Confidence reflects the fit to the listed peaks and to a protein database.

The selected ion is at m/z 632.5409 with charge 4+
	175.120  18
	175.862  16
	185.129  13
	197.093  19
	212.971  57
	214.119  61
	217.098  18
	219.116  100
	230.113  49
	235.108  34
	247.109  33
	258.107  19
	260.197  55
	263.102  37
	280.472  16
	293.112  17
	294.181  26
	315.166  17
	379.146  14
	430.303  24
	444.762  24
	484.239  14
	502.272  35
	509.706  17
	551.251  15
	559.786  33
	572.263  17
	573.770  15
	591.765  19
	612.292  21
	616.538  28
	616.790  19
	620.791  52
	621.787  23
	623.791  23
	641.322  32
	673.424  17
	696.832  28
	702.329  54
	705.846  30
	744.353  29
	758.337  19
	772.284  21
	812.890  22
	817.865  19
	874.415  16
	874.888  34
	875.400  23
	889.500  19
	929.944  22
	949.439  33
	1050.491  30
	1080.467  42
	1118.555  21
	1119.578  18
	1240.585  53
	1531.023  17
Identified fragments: 219.116 a2 | 247.109 b2 | 260.197 y2 | 315.166 int(DKA) | 430.303 y4 | 444.762 y8++ | 502.272 y9++ | 509.706 b9++ | 559.786 y10++ | 616.538 precursor-CH4SO++++ | 616.790 precursor-CH4SO++++ isotope | 641.322 y11++ | 673.424 y6 | 696.832 y12-H2O++ | 705.846 y12++ | 812.890 y14++ | 929.944 y16++ | 1118.555 y10
Top hit: M[+15.9949]VNNGHSFN[+0.9840]VEYDDSQDKAVLK (confidence 80%) / M[+15.9949]VNN[+0.9840]GHSFNVEYDDSQDKAVLK (confidence 15%)
The peaks do not settle the modification site.
Protein: Carbonic anhydrase 2 (CA2, P00921) | Position in protein: 59-80 | Taxon: Bos taurus

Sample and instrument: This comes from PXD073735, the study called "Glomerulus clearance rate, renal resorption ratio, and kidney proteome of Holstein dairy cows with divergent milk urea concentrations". The sample was sourced from Bos taurus. Sample conditions: strain: German Holstein; material: kidney cortex and medulla; medium: total mixed ration, 15% crude protein. The enzyme used for digestion was trypsin. Measured on Q Exactive HF.